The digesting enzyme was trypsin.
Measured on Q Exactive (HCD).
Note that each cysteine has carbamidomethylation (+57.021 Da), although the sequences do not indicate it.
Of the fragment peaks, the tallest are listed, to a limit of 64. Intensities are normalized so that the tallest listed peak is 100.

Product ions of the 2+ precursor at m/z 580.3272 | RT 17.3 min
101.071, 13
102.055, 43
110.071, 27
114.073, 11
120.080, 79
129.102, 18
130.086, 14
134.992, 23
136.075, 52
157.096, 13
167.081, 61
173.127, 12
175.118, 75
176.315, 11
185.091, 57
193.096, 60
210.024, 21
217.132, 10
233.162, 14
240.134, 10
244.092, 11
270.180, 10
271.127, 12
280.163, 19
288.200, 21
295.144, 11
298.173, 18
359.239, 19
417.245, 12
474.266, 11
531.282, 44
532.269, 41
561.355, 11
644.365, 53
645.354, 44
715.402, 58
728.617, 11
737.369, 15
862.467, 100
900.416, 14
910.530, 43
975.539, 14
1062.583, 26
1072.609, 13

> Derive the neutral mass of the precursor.
Taking the proton mass 1.00728 off the m/z and then multiplying by 2 gives 1158.640 Da.

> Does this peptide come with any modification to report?
The answer is no.

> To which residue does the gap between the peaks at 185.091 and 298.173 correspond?
The observed gap, 113.082, agrees with the residue mass of leucine or isoleucine (L/I), 113.084.

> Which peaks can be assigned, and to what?
175.118 = y1 +R | 288.200 = y2 +I | 359.239 = y3 +A | 474.266 = y4 +D | 531.282 = y5 +G | 644.365 = y6 +I | 715.402 = y7 +A | 862.467 = y8 +F | 975.539 = y9 +I | 1062.583 = y10 +S | 185.091 = b2 +PS | 298.173 = b3 +I | 167.081 = b2-H2O | 280.163 = b3-H2O | 157.096 = a2 | 270.180 = a3 | 244.092 = internal GDA | 120.080 = immonium F

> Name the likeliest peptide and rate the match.
PSIFAIGDAIR [secure]

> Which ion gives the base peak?
Ion y8 is the peak at m/z 862.467: the last 8 residues (FAIGDAIR), charge 1+.

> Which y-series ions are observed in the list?
y1, y2, y3, y4, y5, y6, y7, y8, y9 and y10.

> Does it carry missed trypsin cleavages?
None present.